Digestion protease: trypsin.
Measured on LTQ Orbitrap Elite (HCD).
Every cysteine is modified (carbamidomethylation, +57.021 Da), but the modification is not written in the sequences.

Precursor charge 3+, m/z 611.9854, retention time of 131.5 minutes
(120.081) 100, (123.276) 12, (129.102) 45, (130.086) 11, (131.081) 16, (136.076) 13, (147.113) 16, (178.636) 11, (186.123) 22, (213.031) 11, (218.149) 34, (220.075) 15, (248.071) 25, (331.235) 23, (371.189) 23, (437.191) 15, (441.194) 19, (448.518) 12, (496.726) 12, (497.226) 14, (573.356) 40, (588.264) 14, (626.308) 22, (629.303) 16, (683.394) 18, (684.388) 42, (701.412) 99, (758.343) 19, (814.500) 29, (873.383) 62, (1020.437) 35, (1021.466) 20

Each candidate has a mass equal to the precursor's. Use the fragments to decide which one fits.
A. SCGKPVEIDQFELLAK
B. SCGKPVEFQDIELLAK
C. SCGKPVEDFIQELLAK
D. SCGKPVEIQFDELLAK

Best fit: C

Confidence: 0.99
Annotation: {"120.081": "immonium F", "129.102": "y_1-H2O", "130.086": "y_1-NH3", "147.113": "y_1", "186.123": "internal GK", "218.149": "y_2", "220.075": "a_2", "248.071": "b_2", "331.235": "y_3", "371.189": "internal IQE", "437.191": "b_8 2+", "441.194": "internal PVED", "573.356": "y_5", "588.264": "internal PVEDF", "629.303": "b_6", "684.388": "y_6-NH3", "701.412": "y_6", "758.343": "b_7", "814.500": "y_7", "873.383": "b_8", "1020.437": "b_9"}